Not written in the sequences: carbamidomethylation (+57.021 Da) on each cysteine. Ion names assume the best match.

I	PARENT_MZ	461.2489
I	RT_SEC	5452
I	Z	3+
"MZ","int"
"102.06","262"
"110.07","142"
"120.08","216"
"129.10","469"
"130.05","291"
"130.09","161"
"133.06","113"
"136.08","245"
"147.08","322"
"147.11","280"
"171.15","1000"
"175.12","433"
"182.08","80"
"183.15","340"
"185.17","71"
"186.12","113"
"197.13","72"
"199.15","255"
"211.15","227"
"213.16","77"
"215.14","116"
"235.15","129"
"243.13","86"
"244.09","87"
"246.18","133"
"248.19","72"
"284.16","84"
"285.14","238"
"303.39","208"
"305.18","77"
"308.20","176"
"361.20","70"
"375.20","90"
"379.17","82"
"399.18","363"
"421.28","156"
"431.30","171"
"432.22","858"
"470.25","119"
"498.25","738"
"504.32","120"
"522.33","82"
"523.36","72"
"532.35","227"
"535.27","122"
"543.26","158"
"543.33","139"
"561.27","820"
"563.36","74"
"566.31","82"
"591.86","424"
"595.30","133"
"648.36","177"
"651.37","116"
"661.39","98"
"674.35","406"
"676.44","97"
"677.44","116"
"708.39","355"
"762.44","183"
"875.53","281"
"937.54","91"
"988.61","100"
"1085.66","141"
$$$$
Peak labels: 432.22 (y4), 561.27 (y5), 498.25 (b4), 175.12 (y1), 674.35 (y6), 399.18 (b3), 708.39 (b6), 102.06 (E immonium), 285.14 (b2), 120.08 (F immonium), 543.26 (y5-18), 110.07 (H immonium), 595.30 (b5), 470.25 (a4), 375.20 (y3)
First choice: FHNVPLLEGAER
Estimated probability: 99%
Elemental formula: C62H96N18O18
Precursor error: +7.1 ppm
Species: Drosophila melanogaster
Stretches of unproven order: F1-H2, A10-E11
Probably mixed in: VVPPILTETGKVK (3+), giving 147.11 (y1), 199.15 (b2), 246.18 (y2), 431.30 (y4), 532.35 (y5), 661.39 (y6), 762.44 (y7), 875.53 (y8), 988.61 (y9), 1085.66 (y10)

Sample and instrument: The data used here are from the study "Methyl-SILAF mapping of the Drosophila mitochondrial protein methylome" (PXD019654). Organism(s): Drosophila melanogaster. Enzyme used for proteolysis: trypsin. Fragmented using HCD.